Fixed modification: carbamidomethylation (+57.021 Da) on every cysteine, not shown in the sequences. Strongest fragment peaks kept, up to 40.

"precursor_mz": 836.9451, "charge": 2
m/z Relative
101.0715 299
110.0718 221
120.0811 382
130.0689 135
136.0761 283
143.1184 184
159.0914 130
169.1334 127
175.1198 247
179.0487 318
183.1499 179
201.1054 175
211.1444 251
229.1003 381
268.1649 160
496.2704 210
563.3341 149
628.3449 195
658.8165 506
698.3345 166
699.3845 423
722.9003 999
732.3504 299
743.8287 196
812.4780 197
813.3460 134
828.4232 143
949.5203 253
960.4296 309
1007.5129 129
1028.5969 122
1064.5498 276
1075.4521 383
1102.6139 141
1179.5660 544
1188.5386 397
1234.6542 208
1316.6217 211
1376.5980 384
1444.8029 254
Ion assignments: 175.1198 [y1+ +R], 628.3449 [y5+], 699.3845 [y6+ +A], 812.4780 [y7+ +I], 949.5203 [y8+ +H], 1064.5498 [y9+ +D], 1234.6542 [y11+ +GI], 1444.8029 [y13+ +PL], 722.9003 [y13++], 229.1003 [b2+ +(+26.02)-MA], 130.0689 [a1+], 201.1054 [a2+], 828.4232 [p-NH3++], 268.1649 [int. PLG], 110.0718 [imm H]
ID: (+26.02)-MAPLGIDHIAPNIER
Conf.: 70%
Neutral mass: 1671.876 Da

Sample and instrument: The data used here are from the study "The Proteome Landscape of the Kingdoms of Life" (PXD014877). Experimental condition: organism: Gallus gallus; fraction: high-pH fraction 7. The peptides come from proteins digested with trypsin. Fragment spectra were generated by HCD and measured on Q Exactive.